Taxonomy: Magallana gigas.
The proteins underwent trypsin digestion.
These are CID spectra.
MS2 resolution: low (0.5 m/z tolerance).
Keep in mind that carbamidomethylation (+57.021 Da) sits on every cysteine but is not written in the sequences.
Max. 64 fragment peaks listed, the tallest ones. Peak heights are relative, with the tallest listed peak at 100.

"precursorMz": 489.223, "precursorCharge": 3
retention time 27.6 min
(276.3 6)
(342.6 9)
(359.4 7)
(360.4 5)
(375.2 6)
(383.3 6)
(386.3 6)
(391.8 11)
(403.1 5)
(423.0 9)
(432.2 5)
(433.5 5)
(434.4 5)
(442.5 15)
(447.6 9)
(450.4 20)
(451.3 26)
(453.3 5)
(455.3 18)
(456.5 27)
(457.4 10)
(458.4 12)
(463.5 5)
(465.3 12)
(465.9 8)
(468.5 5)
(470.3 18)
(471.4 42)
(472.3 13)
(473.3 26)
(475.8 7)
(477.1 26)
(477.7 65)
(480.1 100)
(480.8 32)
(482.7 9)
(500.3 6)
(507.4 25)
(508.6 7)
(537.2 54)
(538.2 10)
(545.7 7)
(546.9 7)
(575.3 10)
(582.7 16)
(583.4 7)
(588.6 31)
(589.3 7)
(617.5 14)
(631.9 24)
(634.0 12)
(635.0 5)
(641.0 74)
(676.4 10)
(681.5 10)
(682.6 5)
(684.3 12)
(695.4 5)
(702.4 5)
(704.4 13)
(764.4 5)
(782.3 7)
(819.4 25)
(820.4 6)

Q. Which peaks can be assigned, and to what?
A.
641.0	y_12²⁺
537.2	y_5
456.5	b_9-H2O²⁺
450.4	y_4
684.3	y_6
465.3	b_9²⁺ or a_5
391.8	b_8²⁺
676.4	y_13²⁺
538.2	y_5 iso1
782.3	b_8
386.3	y_7²⁺
276.3	y_2
764.4	b_8-H2O
432.2	y_4-H2O
695.4	b_7

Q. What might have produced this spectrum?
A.
1) NALHGSDSFSSSEK: 0.99